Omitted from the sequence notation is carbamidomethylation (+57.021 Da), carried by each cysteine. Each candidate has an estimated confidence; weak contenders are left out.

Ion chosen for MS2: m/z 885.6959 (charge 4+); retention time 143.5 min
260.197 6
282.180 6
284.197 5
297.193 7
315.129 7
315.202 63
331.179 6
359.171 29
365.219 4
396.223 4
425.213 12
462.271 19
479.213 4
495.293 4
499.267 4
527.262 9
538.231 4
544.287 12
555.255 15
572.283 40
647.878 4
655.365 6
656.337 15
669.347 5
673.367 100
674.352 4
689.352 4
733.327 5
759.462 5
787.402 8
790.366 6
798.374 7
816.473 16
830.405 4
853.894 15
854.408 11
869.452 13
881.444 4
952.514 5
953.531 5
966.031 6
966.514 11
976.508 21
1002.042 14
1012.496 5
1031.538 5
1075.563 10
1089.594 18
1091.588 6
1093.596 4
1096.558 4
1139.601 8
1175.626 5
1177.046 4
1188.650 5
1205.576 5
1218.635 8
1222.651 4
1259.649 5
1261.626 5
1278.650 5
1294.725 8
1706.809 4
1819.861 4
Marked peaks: y9 at 976.508, y10 at 1089.594, y8 at 816.473, b15++ at 853.894, y15++ at 787.402, y2 at 260.197, y7 at 759.462, y11 at 1188.650, b18++ at 1012.496, precursor-NH3++++ at 881.444, b15 at 1706.809, b16 at 1819.861
Putative IDs: {"AGIIETNFREETETDLFGEQAVLCGGTVELIK": "good"}
Modified residues: only the fixed ones
Elemental formula: C154H247N39O54S
Calculated monoisotopic mass: 3538.7501 Da
Precursor error: +1.2 ppm
Explained intensity: 16%
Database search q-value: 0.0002
Protein: Ketol-acid reductoisomerase (NADP(+)) (ilvC, Q1LPX7)
Location: 176-207
Species: Cupriavidus metallidurans
Precursor neutral mass: 3538.754 Da
Order not shown by the fragments: A1-D15, E19-A21, G26-L30, I31-K32

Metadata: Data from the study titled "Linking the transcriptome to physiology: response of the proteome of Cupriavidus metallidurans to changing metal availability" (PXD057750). The sample was prepared from Cupriavidus metallidurans CH34. Experimental condition: medium: Tris-buffered mineral salt medium with sodium gluconate. Proteolytic enzyme: trypsin. The fragmentation method was HCD, and the measurements were made on Orbitrap Exploris 480.